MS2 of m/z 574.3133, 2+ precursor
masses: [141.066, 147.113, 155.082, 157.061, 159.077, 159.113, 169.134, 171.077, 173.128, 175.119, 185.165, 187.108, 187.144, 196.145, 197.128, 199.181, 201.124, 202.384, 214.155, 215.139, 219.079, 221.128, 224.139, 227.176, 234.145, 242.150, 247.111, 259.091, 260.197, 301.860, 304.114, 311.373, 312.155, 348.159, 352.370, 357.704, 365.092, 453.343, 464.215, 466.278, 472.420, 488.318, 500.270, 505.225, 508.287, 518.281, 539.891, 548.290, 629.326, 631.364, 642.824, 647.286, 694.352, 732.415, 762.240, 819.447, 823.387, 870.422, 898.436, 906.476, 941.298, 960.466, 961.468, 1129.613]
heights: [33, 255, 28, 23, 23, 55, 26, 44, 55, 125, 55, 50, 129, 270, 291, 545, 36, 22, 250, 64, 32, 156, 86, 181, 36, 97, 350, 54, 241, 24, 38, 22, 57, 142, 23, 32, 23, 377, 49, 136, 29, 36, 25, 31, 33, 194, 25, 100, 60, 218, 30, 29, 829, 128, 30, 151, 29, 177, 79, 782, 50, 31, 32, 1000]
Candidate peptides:
1. QLSSTIEELK, probability 99%
Modified residues: none
Error: -1.0 ppm
Share of listed intensity explained: 31%
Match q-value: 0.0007
Source protein: Golgin subfamily A member 2 (Golga2, Q921M4)
Position in protein: 175-184
Observed mass: 1146.612 Da
Stretches of unproven order: Q1-L2
Assignments: 906.476 [y8], 147.113 [y1], 214.155 [a2], 260.197 [y2], 631.364 [y5], 518.281 [y4], 870.422 [b8-H2O], 819.447 [y7], 732.415 [y6], 242.150 [b2], 224.139 [b2-H2O], 312.155 [b3-NH3], 357.704 [y6-H2O²⁺], 500.270 [y4-H2O]

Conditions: Derived from Mus musculus. Sample conditions: material: RNA pull-down eluate from differentiated neuronal cell lysate; extract: desthiobiotinylated RNA affinity purification. Enzymatic digestion was performed using trypsin. Which instrument? Q Exactive HF. Peaks come from MaxQuant's processed lists, in which most multiply charged fragments are given as 1+.